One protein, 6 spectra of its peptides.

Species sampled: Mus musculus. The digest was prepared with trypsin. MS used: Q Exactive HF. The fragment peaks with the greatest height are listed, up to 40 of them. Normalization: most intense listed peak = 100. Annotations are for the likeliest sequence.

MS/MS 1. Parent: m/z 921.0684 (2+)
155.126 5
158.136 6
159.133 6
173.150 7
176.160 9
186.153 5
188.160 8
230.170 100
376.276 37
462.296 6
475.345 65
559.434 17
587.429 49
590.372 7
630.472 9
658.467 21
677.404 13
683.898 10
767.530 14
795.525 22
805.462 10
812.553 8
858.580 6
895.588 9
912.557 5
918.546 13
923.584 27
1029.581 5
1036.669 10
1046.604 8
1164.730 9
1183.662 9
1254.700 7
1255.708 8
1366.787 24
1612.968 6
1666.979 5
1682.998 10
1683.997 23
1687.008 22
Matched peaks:
230.170	whole tag
376.276	y1
475.345	y2
559.434	a1
587.429	b1
590.372	y3
630.472	a2
658.467	b2
677.404	y4
683.898	b8++
767.530	a3
795.525	b3
805.462	y5
895.588	a4
912.557	prec-NH3++
918.546	y6
923.584	b4
1029.581	y7-NH3
1036.669	b5
1046.604	y7
1164.730	b6
1183.662	y8
1254.700	y9
1255.708	y9 isotope
1366.787	b8
ID: [TMT6plex]-K[TMT6plex]AHQLQSDVK[TMT6plex], 99%

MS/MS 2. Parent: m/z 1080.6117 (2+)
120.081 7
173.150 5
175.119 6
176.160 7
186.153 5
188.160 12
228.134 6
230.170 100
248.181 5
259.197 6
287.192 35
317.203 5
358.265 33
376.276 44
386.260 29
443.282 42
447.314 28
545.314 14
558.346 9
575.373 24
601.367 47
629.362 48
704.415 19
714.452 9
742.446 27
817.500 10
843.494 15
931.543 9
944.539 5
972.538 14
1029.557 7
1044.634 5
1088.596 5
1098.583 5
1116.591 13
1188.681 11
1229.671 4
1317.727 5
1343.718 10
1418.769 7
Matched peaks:
228.134	LN internal
230.170	whole tag
259.197	a1
287.192	b1
358.265	a2
376.276	y1
386.260	b2
443.282	b3
447.314	y2
558.346	y3-NH3
575.373	y3
601.367	a4
629.362	b4
704.415	y4
714.452	a5
742.446	b5
817.500	y5
843.494	b6
931.543	y6
944.539	a7
972.538	b7
1029.557	b8
1044.634	y7
1088.596	a9
1098.583	b9-H2O
1116.591	b9
1188.681	y9
1229.671	b10
1317.727	y10
1343.718	b11
1418.769	y11
ID: [TMT6plex]-GVGWLTEGSLNLEQAK[TMT6plex], 99%

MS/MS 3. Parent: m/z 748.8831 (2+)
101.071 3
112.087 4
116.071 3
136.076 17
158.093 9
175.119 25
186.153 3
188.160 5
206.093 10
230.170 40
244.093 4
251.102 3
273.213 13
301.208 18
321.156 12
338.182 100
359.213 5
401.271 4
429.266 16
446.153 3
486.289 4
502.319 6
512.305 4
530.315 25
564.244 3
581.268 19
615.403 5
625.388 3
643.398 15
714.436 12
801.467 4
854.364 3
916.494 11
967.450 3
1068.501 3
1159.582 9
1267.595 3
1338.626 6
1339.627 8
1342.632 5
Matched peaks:
101.071	immonium Q
112.087	immonium R-NH3
136.076	immonium Y
158.093	y1-NH3
175.119	y1
230.170	whole tag
244.093	DQ internal
273.213	a1
301.208	b1
321.156	y2-NH3
338.182	y2
401.271	a2
429.266	b2
446.153	SDQD internal
502.319	a3
512.305	b3-H2O
530.315	b3
564.244	y4-NH3
581.268	y4
615.403	a4
625.388	b4-H2O
643.398	b4
714.436	b5
801.467	b6
854.364	y7
916.494	b7
967.450	y8
1068.501	y9
1159.582	b9
ID: [TMT6plex]-AQTLASDQDYR, 99%

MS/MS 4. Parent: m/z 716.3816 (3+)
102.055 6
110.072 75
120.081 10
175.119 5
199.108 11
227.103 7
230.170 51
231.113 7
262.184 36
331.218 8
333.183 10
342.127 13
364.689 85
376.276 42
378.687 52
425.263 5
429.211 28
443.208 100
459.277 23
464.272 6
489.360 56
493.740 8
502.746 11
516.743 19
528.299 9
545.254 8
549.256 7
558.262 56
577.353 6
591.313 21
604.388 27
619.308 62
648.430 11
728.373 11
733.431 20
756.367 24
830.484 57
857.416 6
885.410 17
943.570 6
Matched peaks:
102.055	immonium E
110.072	immonium H
120.081	immonium F
199.108	PE-CO internal
227.103	PE internal
230.170	whole tag
331.218	b1
342.127	PED internal
376.276	y1
378.687	b4++
443.208	b5++
459.277	b2
489.360	y2
516.743	b6++
558.262	b7-H2O++
591.313	a3
604.388	y3
619.308	b3
728.373	a4
733.431	y4
756.367	b4
830.484	y5
857.416	a5
885.410	b5
943.570	y6
ID: [TMT6plex]-TQC[Carbamidomethyl]HEFTALPEDLK[TMT6plex], 99%

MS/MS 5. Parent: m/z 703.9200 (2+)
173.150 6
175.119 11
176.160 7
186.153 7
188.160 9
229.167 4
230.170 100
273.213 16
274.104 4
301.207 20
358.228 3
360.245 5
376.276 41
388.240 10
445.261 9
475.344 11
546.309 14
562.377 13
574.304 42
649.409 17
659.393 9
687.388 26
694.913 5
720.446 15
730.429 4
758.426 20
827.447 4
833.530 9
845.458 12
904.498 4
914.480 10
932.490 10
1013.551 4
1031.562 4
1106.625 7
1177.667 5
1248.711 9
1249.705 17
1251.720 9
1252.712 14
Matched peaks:
230.170	whole tag
273.213	a1
274.104	SGE internal
301.207	b1
360.245	a2
376.276	y1
388.240	b2
445.261	b3
475.344	y2
546.309	a4
562.377	y3
574.304	b4
649.409	y4
659.393	a5
687.388	b5
694.913	prec-H2O++
720.446	y5
730.429	a6
758.426	b6
827.447	b7-H2O
833.530	y6
845.458	b7
904.498	a8
914.480	b8-H2O
932.490	b8
1013.551	b9-H2O
1031.562	b9
1106.625	y9
ID: [TMT6plex]-ASGELASSVK[TMT6plex], 99%

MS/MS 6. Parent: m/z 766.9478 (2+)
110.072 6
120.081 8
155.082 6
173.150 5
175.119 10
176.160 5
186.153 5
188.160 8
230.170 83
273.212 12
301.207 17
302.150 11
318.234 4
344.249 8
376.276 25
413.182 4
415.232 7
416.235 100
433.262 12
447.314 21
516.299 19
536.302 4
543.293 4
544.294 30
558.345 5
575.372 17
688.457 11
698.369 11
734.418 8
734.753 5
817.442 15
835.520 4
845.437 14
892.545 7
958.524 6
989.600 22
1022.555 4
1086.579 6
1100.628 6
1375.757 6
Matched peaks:
120.081	immonium F
155.082	PG internal
230.170	whole tag
273.212	a1
301.207	b1
302.150	PGF internal
376.276	y1
415.232	PGFL internal
416.235	b2
447.314	y2
516.299	a3
543.293	PGFLQ internal
544.294	b3
558.345	y3-NH3
575.372	y3
688.457	y4
698.369	b5
817.442	a6
835.520	y5
845.437	b6
892.545	y6
958.524	b7
989.600	y7
1086.579	b8
1100.628	y8-NH3
ID: [TMT6plex]-ADQPGFLQAK[TMT6plex], 99%

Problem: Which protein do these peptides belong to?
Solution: Nebulin-related-anchoring protein (Nrap, Q80XB4).